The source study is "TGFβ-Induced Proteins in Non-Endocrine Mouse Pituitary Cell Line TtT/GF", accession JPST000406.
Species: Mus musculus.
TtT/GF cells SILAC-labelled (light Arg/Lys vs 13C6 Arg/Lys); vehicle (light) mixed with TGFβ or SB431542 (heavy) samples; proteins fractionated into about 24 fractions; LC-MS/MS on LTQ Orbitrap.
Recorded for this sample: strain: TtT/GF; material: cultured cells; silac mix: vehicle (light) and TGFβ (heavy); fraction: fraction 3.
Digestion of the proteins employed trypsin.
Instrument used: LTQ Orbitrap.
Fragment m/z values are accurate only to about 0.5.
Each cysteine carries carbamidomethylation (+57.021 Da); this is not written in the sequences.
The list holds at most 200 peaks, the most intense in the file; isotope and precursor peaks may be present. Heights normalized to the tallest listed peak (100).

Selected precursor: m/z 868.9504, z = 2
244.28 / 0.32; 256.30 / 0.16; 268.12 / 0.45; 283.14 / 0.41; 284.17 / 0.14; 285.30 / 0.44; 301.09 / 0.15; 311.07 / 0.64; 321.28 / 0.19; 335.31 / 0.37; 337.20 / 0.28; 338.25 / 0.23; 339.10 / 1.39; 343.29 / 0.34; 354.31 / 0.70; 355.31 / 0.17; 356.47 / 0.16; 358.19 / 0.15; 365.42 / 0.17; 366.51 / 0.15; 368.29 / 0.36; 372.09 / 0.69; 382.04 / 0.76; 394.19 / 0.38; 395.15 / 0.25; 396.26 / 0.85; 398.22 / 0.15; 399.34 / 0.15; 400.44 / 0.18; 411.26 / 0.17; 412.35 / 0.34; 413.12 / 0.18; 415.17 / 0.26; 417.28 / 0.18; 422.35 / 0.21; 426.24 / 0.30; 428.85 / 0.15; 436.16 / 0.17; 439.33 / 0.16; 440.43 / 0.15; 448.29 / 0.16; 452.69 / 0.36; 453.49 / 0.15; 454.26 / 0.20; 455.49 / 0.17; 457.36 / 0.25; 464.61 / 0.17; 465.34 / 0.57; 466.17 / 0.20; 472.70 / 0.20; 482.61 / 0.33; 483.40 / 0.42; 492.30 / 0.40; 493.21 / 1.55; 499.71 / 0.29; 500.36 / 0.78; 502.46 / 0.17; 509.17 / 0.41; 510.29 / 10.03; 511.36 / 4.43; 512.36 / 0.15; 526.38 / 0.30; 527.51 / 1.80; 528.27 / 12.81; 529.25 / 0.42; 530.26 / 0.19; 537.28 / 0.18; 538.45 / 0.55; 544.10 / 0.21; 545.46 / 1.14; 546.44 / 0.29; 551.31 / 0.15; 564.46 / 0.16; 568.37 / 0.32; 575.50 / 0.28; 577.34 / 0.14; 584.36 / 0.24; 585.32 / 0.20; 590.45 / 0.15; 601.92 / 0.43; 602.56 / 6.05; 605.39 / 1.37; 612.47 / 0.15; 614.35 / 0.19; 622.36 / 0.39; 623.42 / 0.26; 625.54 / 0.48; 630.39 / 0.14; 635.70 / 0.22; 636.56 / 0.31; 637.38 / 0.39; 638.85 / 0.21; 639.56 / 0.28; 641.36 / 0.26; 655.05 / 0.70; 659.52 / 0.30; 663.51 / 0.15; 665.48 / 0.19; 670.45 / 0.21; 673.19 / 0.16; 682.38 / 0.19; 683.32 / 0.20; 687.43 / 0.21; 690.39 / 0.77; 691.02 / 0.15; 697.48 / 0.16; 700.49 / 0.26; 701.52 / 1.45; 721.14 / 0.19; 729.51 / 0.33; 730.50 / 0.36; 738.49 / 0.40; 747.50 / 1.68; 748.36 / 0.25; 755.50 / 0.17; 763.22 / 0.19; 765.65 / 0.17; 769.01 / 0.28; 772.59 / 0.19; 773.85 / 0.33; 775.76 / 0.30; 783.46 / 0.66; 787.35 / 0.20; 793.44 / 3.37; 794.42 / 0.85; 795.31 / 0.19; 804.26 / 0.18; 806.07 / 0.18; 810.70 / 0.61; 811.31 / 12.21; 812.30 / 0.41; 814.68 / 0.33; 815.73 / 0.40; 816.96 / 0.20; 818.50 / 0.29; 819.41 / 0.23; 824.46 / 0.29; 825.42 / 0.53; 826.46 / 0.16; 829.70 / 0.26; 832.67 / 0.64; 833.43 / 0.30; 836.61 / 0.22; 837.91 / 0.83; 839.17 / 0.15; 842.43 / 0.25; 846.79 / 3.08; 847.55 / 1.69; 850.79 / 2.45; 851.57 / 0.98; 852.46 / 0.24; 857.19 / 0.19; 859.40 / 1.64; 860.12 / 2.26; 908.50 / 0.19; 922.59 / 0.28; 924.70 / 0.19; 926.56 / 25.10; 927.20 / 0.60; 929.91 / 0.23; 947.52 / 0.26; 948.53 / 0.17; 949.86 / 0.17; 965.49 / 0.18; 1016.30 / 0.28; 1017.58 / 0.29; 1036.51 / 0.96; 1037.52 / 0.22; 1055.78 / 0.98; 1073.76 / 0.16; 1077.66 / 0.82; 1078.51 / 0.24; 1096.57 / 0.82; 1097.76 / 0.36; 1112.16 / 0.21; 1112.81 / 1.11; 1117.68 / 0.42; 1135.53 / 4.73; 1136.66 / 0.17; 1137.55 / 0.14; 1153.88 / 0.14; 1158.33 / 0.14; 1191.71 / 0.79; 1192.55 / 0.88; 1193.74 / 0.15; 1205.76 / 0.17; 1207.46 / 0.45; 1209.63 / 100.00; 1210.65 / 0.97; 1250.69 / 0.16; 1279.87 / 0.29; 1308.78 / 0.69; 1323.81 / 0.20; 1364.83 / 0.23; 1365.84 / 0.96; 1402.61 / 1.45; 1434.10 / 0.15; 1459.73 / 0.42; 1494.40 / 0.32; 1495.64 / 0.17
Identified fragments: 510.29 (b6-H2O), 528.27 (b6), 529.25 (b6 iso1), 602.56 (y6), 793.44 (b9-H2O), 794.42 (b9-H2O iso1), 811.31 (b9), 812.30 (b9 iso1), 860.12 (prec-H2O++), 926.56 (y10), 1135.53 (b13), 1136.66 (b13 iso1), 1209.63 (y13), 1210.65 (y13 iso1)
Leading candidate: AGDQGVPGEPGAVGPLGPR(+6) [good, 90%]
Chemical formula: C68[13C]6H119N23O25
Calculated monoisotopic mass: 1735.8949 Da
Precursor mass error: -5.0 ppm
Share of listed intensity explained: 69%
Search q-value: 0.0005
Measured neutral mass: 1735.886 Da
Residues whose order the peaks leave open: A1-V6, P7-E9, P10-V13, G14-R19